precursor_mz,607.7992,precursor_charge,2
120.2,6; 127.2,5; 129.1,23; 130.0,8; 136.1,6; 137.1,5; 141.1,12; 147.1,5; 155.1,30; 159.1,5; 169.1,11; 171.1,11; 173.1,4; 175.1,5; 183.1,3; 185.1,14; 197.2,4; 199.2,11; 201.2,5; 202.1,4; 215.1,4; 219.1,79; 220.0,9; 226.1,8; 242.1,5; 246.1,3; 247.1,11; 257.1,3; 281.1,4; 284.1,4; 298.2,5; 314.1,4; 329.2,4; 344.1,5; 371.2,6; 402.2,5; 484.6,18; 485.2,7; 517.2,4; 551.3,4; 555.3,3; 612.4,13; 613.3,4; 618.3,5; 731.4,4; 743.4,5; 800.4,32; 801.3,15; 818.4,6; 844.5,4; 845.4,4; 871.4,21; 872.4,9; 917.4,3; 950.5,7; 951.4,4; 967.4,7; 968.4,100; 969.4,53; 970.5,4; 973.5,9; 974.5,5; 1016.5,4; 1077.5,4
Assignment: M(ox)VPAGMGAGLER(+10), probability 0.99
Modifications: oxidation on M1 and a heavy SILAC label on R12
Monoisotopic mass: 1213.5823 Da
Precursor error: +1.3 ppm
Cleavages seen: 9 of 11
Protein: Heterogeneous nuclear ribonucleoprotein M (HNRNPM, P52272)
Location: 532-543
Protein's organism: Homo sapiens
Observed mass: 1213.584 Da
Stretches of unproven order: M1-V2, G9-L10
Marked peaks:
120.2,6 <unassigned>; 127.2,5 <unassigned>; 129.1,23 <unassigned>; 130.0,8 <unassigned>; 136.1,6 <unassigned>; 137.1,5 <unassigned>; 141.1,12 <unassigned>; 147.1,5 <unassigned>; 155.1,30 <unassigned>; 159.1,5 <unassigned>; 169.1,11 <unassigned>; 171.1,11 <unassigned>; 173.1,4 <unassigned>; 175.1,5 <unassigned>; 183.1,3 <unassigned>; 185.1,14 <y1>; 197.2,4 <unassigned>; 199.2,11 <unassigned>; 201.2,5 <unassigned>; 202.1,4 <unassigned>; 215.1,4 <unassigned>; 219.1,79 <a2>; 220.0,9 <unassigned>; 226.1,8 <unassigned>; 242.1,5 <unassigned>; 246.1,3 <unassigned>; 247.1,11 <b2>; 257.1,3 <unassigned>; 281.1,4 <unassigned>; 284.1,4 <unassigned>; 298.2,5 <unassigned>; 314.1,4 <y2>; 329.2,4 <unassigned>; 344.1,5 <b3>; 371.2,6 <unassigned>; 402.2,5 <unassigned>; 484.6,18 <y10²⁺>; 485.2,7 <unassigned>; 517.2,4 <unassigned>; 551.3,4 <unassigned>; 555.3,3 <y5>; 612.4,13 <y6>; 613.3,4 <y6 M+1>; 618.3,5 <unassigned>; 731.4,4 <b8>; 743.4,5 <y7>; 800.4,32 <y8>; 801.3,15 <y8 M+1>; 818.4,6 <unassigned>; 844.5,4 <unassigned>; 845.4,4 <unassigned>; 871.4,21 <y9>; 872.4,9 <y9 M+1>; 917.4,3 <unassigned>; 950.5,7 <y10-H2O>; 951.4,4 <unassigned>; 967.4,7 <unassigned>; 968.4,100 <y10>; 969.4,53 <y10 M+1>; 970.5,4 <unassigned>; 973.5,9 <unassigned>; 974.5,5 <unassigned>; 1016.5,4 <unassigned>; 1077.5,4 <unassigned>

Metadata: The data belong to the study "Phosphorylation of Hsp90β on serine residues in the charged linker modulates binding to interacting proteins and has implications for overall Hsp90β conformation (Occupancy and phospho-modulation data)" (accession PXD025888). Sample organism: Homo sapiens. Instrument: Orbitrap Fusion. Fragments were measured at unit resolution, so match them within 0.5 m/z.